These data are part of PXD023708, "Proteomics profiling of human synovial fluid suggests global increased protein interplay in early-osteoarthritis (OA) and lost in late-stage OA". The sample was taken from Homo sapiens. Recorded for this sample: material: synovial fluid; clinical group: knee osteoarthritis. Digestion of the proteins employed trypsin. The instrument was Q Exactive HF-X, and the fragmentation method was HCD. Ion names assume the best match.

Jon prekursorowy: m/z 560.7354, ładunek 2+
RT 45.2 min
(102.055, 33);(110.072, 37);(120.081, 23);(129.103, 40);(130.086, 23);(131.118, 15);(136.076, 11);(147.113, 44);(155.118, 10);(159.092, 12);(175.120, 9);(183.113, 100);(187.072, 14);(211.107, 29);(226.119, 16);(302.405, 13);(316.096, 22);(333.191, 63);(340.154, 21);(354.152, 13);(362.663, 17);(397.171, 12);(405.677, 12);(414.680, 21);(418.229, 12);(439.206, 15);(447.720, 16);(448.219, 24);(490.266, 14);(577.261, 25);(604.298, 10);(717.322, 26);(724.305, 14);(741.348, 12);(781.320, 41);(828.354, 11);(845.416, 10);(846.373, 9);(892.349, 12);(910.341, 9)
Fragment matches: 102.055 imm. E, 129.103 y1-H2O, 130.086 y1-NH3, 147.113 y1, 159.092 imm. W, 183.113 a2, 187.072 internal EG, 211.107 b2, 333.191 y2, 340.154 b3, 397.171 b4, 448.219 y3, 577.261 y4, 717.322 y6-CH4SO, 724.305 y5, 781.320 y6, 892.349 y7-H2O
Best candidate: [Gln->pyro-Glu]-QVEGM[Oxidation]EDWK
Confidence: almost certain
Other candidates: n/a
Modified residues: cyclisation to pyroglutamate on the N-terminus and oxidation on M5; Formula: C48H69N11O18S; Monoisotopic mass: 1119.4543 Da; Mass error: +1.8 ppm; Backbone bonds with an ion: 7 of 8; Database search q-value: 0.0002; From protein: Zinc-alpha-2-glycoprotein (AZGP1, P25311); Location: 76-84; Organism: Homo sapiens; Stretches of unproven order: Q1-V2